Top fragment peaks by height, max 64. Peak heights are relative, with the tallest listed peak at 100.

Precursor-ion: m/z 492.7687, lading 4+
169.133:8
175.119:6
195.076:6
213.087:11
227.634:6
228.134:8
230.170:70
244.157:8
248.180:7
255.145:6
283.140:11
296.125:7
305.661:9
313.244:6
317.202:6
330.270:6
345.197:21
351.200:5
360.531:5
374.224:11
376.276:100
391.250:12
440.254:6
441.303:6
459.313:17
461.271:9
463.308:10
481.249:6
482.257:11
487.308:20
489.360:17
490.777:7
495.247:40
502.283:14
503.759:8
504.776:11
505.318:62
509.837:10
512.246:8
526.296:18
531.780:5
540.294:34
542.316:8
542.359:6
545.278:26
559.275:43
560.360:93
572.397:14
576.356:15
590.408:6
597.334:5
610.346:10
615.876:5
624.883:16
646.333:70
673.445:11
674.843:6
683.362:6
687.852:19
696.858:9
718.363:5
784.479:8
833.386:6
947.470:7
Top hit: (tmt)-DHQLREAPDTAEK(tmt)
Match confidence: 99%
Formula: C78[13C]8H140N22[15N]2O28
Mass error: -1.1 ppm
Organism: Homo sapiens
Neutral mass: 1967.046 Da
Residues the ladder does not order: L4-R5, P8-D9
Identified fragments: 213.087 internal PD, 230.170 tag ion, 244.157 y2-H2O++, 305.661 b3++, 317.202 a1, 345.197 b1, 360.531 b7+++, 376.276 y1, 440.254 b5++, 482.257 b2, 487.308 y2-H2O, 504.776 b6++, 505.318 y2, 531.780 b7-NH3++, 540.294 b7++, 576.356 y3, 646.333 b9++, 687.852 b10-H2O++, 696.858 b10++

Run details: Biological source: Homo sapiens. Conditions of this sample: material: lung tissue; clinical group: never-smoker lung adenocarcinoma without EGFR or ALK alteration; extract: tryptic peptides, high-pH reversed-phase fraction, global proteome; fraction: 13. Protease used: trypsin. The spectra come from Q Exactive, and fragmentation was by HCD.